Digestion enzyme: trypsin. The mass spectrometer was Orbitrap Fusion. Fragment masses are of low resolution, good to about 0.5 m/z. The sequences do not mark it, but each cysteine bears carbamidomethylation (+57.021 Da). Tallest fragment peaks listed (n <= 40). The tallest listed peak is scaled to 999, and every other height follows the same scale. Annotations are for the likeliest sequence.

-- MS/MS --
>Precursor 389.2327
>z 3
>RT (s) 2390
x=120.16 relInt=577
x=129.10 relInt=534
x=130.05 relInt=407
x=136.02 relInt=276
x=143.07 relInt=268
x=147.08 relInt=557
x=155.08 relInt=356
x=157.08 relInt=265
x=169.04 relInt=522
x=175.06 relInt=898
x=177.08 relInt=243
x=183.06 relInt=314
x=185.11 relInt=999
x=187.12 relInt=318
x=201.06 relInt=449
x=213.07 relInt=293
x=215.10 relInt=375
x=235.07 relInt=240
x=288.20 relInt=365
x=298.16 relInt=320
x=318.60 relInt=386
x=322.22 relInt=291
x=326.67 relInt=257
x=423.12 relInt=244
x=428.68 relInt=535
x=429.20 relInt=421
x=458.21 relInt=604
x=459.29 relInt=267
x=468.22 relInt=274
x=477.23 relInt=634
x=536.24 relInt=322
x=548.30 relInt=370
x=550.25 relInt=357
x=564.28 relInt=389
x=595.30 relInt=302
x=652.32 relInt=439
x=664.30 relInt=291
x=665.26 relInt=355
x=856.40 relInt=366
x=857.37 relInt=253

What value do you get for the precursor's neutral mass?
The neutral mass is 1164.676 Da, from (m/z − 1.00728) × 3.

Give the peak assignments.
175.06 → y1
288.20 → y2
458.21 → y4
595.30 → y5
298.16 → y5++
652.32 → y6
326.67 → y6++
856.40 → y8
428.68 → y8++
477.23 → y9++
213.07 → b2
157.08 → y1-H2O
185.11 → a2
120.16 → imm F
857.37 → y8 isotope

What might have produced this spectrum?
VIPGFGHAVLR, very strong

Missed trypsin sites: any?
No missed sites.

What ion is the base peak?
m/z 185.11 is due to a2, that is, the first 2 residues (VI), charge 1+, minus CO.